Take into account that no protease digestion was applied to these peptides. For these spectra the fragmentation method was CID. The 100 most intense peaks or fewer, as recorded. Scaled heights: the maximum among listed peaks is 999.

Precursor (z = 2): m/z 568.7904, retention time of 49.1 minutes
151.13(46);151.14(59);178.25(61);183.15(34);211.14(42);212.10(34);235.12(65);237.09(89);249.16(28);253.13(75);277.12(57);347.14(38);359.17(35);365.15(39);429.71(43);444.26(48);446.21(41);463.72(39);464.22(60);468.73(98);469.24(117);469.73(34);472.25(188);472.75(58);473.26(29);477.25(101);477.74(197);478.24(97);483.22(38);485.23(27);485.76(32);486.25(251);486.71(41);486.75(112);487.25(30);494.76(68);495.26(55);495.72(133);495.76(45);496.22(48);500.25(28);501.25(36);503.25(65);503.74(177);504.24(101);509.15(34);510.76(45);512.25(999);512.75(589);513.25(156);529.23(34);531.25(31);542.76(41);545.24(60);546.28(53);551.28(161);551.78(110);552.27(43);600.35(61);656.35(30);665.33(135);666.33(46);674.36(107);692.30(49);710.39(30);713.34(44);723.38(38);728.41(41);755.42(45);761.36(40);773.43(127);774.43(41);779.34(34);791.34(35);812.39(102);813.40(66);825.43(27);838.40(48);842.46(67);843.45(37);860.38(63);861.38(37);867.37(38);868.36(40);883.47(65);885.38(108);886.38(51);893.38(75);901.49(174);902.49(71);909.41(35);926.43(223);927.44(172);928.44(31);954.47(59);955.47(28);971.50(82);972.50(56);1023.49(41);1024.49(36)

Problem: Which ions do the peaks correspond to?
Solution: y5 = 665.33 | y6 = 812.39 | y7 = 926.43 | y7^2 = 463.72 | y8 = 1023.49 | y8^2 = 512.25 | b2 = 211.14 | b4 = 472.25 | b5 = 600.35 | b6 = 728.41 | b7 = 842.46 | b8 = 971.50 | b8^2 = 486.25 | y2-18 = 277.12 | y7-17 = 909.41 | y8-18^2 = 503.25 | y8-17^2 = 503.74 | b6-18 = 710.39 | b7-17 = 825.43 | b8-17 = 954.47 | b8-18^2 = 477.25 | b8-17^2 = 477.74 | a2 = 183.15 | a4 = 444.26 | internal PN = 212.10 | internal PNF = 359.17 | internal KQNE = 500.25 | b4 iso1 = 473.26 | b8-17^2 iso1 = 478.24 | b8^2 iso1 = 486.75 | b8^2 iso2 = 487.25 | y8-17^2 iso1 = 504.24 | y8^2 iso1 = 512.75 | y8^2 iso2 = 513.25 | y5 iso1 = 666.33 | y6 iso1 = 813.40 | b7 iso1 = 843.45 | y7 iso1 = 927.44 | y7 iso2 = 928.44 | b8-17 iso1 = 955.47 | b8 iso1 = 972.50 | y8 iso1 = 1024.49

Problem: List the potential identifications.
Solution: LPNFKQNEF
How sure: 99%
Another precursor seems to contribute: ERFLQVQSM (2+, m/z 569.29): y2 = 237.09 | y3 = 365.15 | y4 = 464.22 | b5 = 674.36 | b6 = 773.43 | b7 = 901.49